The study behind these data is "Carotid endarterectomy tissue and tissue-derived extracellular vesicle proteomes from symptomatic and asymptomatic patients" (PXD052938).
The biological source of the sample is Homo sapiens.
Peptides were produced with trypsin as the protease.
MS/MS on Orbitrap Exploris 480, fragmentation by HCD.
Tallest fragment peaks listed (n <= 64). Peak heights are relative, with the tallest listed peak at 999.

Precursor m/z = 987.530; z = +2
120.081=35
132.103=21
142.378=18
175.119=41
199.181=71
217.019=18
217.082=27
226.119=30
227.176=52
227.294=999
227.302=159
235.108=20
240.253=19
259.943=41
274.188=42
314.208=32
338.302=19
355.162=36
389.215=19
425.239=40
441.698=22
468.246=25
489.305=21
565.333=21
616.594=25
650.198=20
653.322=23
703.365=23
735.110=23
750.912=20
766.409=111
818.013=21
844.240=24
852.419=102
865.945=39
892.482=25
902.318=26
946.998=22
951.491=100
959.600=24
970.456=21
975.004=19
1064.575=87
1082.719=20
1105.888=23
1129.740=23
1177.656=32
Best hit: LLSEPQELLVNYVSDVR, confident
Modified residues: none; Monoisotopic mass: 1973.0470 Da; Backbone bonds with an ion: 10 of 16; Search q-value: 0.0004; Source protein: Cell surface glycoprotein MUC18 (MCAM, P43121); Position in protein: 331-347; Measured neutral mass: 1973.045 Da; Cleavage: one end was not made by the enzyme; Order taken from the database: P5-E7, N11-S14
Ion assignments: 175.12 -> y1; 274.19 -> y2; 389.22 -> y3; 852.42 -> y7; 951.49 -> y8; 1064.58 -> y9; 1177.66 -> y10; 766.41 -> y13^2+; 227.18 -> b2; 314.21 -> b3; 425.24 -> b4-H2O; 892.48 -> b8-H2O; 199.18 -> a2; 355.16 -> internal EPQ; 468.25 -> internal PQEL